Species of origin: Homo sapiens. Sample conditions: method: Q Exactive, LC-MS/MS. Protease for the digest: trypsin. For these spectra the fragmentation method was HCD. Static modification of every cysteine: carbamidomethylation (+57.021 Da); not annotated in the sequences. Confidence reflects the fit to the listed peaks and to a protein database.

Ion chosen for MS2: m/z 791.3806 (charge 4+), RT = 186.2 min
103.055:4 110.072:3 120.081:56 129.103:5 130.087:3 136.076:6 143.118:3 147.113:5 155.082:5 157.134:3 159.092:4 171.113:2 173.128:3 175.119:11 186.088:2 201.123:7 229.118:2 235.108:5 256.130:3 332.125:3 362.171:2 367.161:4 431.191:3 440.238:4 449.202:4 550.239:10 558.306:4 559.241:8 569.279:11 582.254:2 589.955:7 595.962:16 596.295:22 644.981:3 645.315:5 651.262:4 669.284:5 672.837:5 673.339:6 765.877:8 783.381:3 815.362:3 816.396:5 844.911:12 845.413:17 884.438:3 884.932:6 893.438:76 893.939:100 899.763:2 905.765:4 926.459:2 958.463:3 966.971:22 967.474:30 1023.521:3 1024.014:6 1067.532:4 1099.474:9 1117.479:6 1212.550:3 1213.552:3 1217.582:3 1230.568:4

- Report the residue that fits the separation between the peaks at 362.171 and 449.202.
  The interval measures 87.031 and matches serine (S), residue mass 87.032.

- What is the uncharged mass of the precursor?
  From (m/z − 1.00728) × 4 we get 3161.493 Da.

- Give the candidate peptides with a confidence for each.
  VN[Deamidated]FSPPGDTNSLFPGTWYLERVDEQHR
Match confidence: 99%
Close rivals: n/a

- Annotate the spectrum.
  893.939 y14²⁺ iso1; 893.438 y14²⁺; 120.081 imm(F); 967.474 y15²⁺ iso1; 596.295 y14³⁺ iso1; 966.971 y15²⁺; 845.413 y13²⁺ iso1; 595.962 y14³⁺; 844.911 y13²⁺; 175.119 y1; 569.279 y4; 1099.474 b11-H2O; 765.877 y11²⁺; 201.123 internal SL; 884.932 y14-NH3²⁺; 1024.014 y16²⁺ iso1; 136.076 imm(Y); 673.339 y10²⁺ iso1; 1117.479 b11; 672.837 y10²⁺; 816.396 y12²⁺; 235.108 internal FS; 155.082 internal PG; 645.315 y15³⁺ iso1; 159.092 imm(W); 1230.568 b12; 440.238 y3; 367.161 internal PPGD; 449.202 b4; 110.072 imm(H); 815.362 b8; 884.438 y14-H2O²⁺; 256.130 internal PGT; 1213.552 b12-H2O iso1; 1023.521 y16²⁺; 958.463 y15-NH3²⁺; 644.981 y15³⁺; 431.191 b4-H2O; 1212.550 b12-H2O; 173.128 internal SL-CO; 783.381 y6; 582.254 internal PPGDTN; 362.171 b3

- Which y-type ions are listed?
  y1, y3, y4, y6, y10, y11, y12, y13, y14, y15 and y16.

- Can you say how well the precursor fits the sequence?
  The theoretical value, m/z 791.3783, yields a relative error of +2.8 ppm.

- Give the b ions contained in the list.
  b3, b4, b8, b11 and b12.